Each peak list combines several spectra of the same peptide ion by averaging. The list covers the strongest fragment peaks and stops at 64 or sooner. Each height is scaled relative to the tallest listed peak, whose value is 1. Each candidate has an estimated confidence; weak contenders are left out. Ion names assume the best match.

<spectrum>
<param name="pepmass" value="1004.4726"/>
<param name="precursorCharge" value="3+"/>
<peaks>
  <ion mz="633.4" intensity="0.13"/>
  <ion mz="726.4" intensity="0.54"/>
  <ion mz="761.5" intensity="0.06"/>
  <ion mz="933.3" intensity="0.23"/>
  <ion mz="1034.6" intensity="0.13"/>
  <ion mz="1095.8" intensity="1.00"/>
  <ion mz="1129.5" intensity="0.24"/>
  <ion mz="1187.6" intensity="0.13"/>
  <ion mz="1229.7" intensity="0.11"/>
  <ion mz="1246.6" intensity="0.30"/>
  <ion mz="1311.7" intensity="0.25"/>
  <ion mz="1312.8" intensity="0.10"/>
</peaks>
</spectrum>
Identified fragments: 633.4: y5; 761.5: y6 +K; 1246.6: y10; 933.3: y15++; 1034.6: b9; 1311.7: b22++; 1229.7: y10-NH3; 726.4: b7-H3PO4; 1129.5: b10-H2O or y19-H3PO4++
First choice: IAYHGDS[Phospho]PILYDINILEENKNENEK
Certainty: 85%
Close rivals: -
Modifications: phosphorylation on S7
Calculated monoisotopic mass: 3010.3961 Da
Residues the ladder does not order: I1-I9, Y11-I15, L16-N19, N21-E22, N23-K25

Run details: organism=Plasmodium falciparum. Precursors were fragmented using CID. Fragment masses are of low resolution, good to about 0.5 m/z.